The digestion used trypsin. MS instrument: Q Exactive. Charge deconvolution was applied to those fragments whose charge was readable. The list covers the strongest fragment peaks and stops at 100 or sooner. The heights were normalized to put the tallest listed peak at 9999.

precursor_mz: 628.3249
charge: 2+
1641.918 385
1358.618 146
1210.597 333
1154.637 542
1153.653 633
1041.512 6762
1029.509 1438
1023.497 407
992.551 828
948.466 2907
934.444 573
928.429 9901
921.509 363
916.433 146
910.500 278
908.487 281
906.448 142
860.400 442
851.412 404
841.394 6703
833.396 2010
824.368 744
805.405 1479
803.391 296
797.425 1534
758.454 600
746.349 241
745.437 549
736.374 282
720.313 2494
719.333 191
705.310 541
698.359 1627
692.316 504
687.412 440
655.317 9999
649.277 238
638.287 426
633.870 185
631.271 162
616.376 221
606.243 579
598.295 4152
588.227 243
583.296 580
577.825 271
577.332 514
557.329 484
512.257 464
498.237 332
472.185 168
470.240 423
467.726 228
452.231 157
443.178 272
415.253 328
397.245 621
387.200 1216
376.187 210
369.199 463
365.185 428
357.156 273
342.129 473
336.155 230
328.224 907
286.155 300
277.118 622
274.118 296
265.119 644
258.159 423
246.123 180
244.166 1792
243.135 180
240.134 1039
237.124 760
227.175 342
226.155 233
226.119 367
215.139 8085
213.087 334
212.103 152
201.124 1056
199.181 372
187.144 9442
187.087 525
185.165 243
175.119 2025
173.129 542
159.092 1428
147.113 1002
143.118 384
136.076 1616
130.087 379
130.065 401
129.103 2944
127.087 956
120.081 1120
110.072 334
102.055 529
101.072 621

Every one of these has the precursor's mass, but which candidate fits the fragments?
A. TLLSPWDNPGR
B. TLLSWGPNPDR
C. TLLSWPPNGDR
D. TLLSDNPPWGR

B, that is, TLLSWGPNPDR. Matched fragment ions of the b and y series: 7 for A, 10 for B, 8 for C and 7 for D.

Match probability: 0.99
Fragment annotation:
ion	m/z
y1	175.119
y3	387.200
y5	598.295
y6	655.317
y7	841.394
y8	928.429
y9	1041.512
b2	215.139
b3	328.224
b4	415.253
y6-NH3	638.287
y7-NH3	824.368
y9-H2O	1023.497
y9-H2O 2+	512.257
b4-H2O	397.245
a2	187.144
int LS-CO	173.129
int LL-CO	199.181
int LS	201.124
int PN	212.103
int PD	213.087
int LL	227.175
int SW-CO	246.123
int SW	274.118
imm W	159.092